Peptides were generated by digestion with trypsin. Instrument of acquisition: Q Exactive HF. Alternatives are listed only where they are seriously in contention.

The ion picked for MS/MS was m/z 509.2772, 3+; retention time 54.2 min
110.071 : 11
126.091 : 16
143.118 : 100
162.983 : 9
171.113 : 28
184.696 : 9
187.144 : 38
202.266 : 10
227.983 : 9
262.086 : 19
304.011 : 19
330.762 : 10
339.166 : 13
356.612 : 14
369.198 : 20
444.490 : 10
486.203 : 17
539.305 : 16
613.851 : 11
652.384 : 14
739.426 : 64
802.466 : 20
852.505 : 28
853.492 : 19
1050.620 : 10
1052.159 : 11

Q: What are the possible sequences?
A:
#1 AVELNM[+15.9949]ISLK[+42.0106]GHR, probability 0.99

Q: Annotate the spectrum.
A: y3+ at 369.198 | y4+ at 539.305 | y5+ at 652.384 | y6+ at 739.426 | y7+ at 852.505 | b2+ at 171.113 | a2+ at 143.118 | int NM[+15.9949] at 262.086 | immonium H at 110.071 | immonium K(ac)-NH3 at 126.091

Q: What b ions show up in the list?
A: b2.

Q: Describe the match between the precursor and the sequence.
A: The error is +1.0 ppm, given a calculated m/z of 509.2767.